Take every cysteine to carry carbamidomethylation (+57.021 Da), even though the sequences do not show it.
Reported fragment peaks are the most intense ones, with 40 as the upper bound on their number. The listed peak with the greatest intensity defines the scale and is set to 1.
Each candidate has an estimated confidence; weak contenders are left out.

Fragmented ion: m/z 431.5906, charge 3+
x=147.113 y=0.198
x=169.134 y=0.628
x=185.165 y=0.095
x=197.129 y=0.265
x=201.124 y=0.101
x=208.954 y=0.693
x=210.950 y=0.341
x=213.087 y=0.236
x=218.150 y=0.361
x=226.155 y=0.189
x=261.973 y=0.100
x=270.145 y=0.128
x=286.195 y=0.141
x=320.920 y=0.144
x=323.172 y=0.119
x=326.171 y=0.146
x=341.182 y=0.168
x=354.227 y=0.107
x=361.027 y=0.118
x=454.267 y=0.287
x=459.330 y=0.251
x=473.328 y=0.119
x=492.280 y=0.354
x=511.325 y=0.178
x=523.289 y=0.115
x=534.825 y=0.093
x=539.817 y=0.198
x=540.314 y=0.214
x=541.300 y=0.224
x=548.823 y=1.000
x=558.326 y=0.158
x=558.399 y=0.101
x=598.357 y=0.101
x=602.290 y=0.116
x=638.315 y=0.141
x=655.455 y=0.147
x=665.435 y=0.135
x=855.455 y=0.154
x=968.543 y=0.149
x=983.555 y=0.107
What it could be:
#1 KPDLSD(-18.01)PVLKAK, probability 80%
#2 KPDLS(-18.01)DPVLKAK, probability 10%
Same sequence; the site is what is uncertain.
Organism: Chlamydomonas reinhardtii | Measured neutral mass: 1291.750 Da
Peaks accounted for (best match):
x=147.113 y=0.198 = y1
x=169.134 y=0.628 = n/a
x=185.165 y=0.095 = n/a
x=197.129 y=0.265 = n/a
x=201.124 y=0.101 = y2-NH3
x=208.954 y=0.693 = n/a
x=210.950 y=0.341 = n/a
x=213.087 y=0.236 = n/a
x=218.150 y=0.361 = y2
x=226.155 y=0.189 = b2
x=261.973 y=0.100 = n/a
x=270.145 y=0.128 = n/a
x=286.195 y=0.141 = n/a
x=320.920 y=0.144 = n/a
x=323.172 y=0.119 = b3-H2O
x=326.171 y=0.146 = int(PDL)
x=341.182 y=0.168 = b3
x=354.227 y=0.107 = n/a
x=361.027 y=0.118 = n/a
x=454.267 y=0.287 = b4
x=459.330 y=0.251 = y4
x=473.328 y=0.119 = n/a
x=492.280 y=0.354 = n/a
x=511.325 y=0.178 = n/a
x=523.289 y=0.115 = b5-H2O
x=534.825 y=0.093 = n/a
x=539.817 y=0.198 = n/a
x=540.314 y=0.214 = n/a
x=541.300 y=0.224 = b5
x=548.823 y=1.000 = n/a
x=558.326 y=0.158 = n/a
x=558.399 y=0.101 = y5
x=598.357 y=0.101 = n/a
x=602.290 y=0.116 = n/a
x=638.315 y=0.141 = b6
x=655.455 y=0.147 = y6
x=665.435 y=0.135 = n/a
x=855.455 y=0.154 = n/a
x=968.543 y=0.149 = n/a
x=983.555 y=0.107 = n/a

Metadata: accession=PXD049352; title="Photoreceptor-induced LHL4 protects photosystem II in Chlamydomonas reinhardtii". Sample from Chlamydomonas reinhardtii. Enzyme: trypsin. The mass spectrometer used for acquisition was Orbitrap Exploris 480.